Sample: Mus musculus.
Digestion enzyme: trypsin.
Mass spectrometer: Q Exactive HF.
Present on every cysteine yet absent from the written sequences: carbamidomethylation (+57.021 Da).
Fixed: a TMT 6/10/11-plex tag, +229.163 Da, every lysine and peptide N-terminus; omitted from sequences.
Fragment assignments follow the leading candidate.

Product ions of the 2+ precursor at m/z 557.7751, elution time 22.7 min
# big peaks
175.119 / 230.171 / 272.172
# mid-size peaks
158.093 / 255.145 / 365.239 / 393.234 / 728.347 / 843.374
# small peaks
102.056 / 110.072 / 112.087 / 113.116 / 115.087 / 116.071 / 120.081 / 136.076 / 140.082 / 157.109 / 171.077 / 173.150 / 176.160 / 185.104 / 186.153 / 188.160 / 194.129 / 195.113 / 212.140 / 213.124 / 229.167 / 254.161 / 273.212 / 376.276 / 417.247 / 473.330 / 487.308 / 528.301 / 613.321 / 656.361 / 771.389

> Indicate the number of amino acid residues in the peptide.
It has 7 residues.

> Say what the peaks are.
175.119 = y1 | 272.172 = y2 | 393.234 = b1 | 613.321 = b3 | 728.347 = b4 | 843.374 = b5 | 157.109 = y1-H2O | 158.093 = y1-NH3 | 254.161 = y2-H2O | 255.145 = y2-NH3 | 365.239 = a1 | 528.301 = a2 | 112.087 = R-NH3 immonium | 136.076 = Y immonium | 230.171 = whole tag

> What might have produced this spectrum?
YYGDDPR
Estimated confidence: fairly confident
Next best: none

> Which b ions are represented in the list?
b1, b3, b4 and b5.

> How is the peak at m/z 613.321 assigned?
The peak at m/z 613.321 is b3: the first 3 residues (YYG), charge 1+.